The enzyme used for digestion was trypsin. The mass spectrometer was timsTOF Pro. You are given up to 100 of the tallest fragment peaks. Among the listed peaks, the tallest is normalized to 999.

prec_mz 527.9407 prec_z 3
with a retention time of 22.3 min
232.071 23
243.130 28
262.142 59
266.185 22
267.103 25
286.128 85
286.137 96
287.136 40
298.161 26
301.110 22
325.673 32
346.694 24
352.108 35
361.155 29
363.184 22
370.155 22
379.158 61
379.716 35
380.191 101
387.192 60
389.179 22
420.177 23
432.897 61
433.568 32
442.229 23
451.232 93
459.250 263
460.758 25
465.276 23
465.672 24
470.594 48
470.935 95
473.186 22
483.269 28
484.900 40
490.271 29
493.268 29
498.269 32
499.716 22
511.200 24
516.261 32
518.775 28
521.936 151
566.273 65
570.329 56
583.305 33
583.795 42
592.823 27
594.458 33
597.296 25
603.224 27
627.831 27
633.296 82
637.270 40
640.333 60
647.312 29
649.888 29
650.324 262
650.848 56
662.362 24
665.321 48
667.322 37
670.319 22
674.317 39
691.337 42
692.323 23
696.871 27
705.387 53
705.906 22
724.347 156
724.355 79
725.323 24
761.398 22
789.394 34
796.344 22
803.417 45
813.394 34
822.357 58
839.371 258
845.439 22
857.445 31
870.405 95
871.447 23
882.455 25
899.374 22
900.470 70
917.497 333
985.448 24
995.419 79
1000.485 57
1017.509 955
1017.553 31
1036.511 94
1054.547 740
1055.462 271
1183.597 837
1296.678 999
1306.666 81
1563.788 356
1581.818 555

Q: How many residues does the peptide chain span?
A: 13 residues.

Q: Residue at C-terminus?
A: R (arginine).

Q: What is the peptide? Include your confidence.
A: DGLLEHPQYTRPR, very strong

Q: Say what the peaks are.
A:
* 346.694 = y5^2
* 917.497 = y7
* 459.250 = y7^2
* 1054.547 = y8
* 1183.597 = y9
* 1296.678 = y10
* 432.897 = y10^3
* 705.387 = y11^2
* 470.594 = y11^3
* 286.137 = b3
* 665.321 = b6
* 803.417 = y6-NH3
* 900.470 = y7-NH3
* 518.775 = y8-H2O^2
* 583.305 = y9-H2O^2
* 583.795 = y9-NH3^2
* 640.333 = y10-NH3^2
* 696.871 = y11-NH3^2
* 647.312 = b6-H2O
* 521.936 = precursor-H2O^3
* 1581.818 = precursor
* 380.191 = internal LEH
* 389.179 = internal PQY